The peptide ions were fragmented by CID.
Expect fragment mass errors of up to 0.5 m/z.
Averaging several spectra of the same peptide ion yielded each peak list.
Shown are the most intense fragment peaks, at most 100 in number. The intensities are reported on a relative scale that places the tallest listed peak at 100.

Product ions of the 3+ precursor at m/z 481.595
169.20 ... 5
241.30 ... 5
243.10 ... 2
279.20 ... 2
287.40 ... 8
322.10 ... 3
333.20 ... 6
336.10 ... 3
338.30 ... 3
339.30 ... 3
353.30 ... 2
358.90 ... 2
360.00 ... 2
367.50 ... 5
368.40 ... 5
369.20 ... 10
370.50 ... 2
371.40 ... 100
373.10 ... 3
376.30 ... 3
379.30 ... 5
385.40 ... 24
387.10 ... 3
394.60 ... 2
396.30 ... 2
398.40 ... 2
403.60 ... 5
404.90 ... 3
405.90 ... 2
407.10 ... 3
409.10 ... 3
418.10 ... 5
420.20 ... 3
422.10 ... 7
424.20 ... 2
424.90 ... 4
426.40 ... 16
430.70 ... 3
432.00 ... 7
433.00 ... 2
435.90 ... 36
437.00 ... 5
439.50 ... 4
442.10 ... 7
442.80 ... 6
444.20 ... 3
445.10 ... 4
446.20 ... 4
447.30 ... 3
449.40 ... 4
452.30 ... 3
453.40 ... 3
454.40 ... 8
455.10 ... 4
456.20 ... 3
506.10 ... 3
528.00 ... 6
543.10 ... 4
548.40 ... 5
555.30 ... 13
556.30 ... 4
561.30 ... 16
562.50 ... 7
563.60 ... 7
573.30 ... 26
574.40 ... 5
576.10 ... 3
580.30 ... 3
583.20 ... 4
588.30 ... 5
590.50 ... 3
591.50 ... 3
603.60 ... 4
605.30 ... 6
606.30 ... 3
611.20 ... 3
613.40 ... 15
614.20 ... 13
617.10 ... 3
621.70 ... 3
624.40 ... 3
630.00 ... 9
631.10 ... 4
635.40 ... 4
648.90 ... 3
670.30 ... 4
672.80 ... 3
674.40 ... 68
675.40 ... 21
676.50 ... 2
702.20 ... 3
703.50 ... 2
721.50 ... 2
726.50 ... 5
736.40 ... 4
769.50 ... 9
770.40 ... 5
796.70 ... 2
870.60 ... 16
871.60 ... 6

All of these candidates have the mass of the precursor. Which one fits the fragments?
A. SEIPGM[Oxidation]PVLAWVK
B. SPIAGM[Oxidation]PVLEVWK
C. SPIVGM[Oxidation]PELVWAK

B; SPIAGM[Oxidation]PVLEVWK.

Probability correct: 0.99
Identified fragments: 333.20 = y2, 369.20 = b4, 385.40 = b8 2+, 435.90 = y7 2+, 555.30 = b6-H2O, 556.30 = b6-H2O M+1, 561.30 = y4, 573.30 = b6 or y10 2+, 630.00 = y11 2+, 670.30 = b7, 674.40 = y5, 675.40 = y5 M+1, 769.50 = b8, 770.40 = b8 M+1, 870.60 = y7, 871.60 = y7 M+1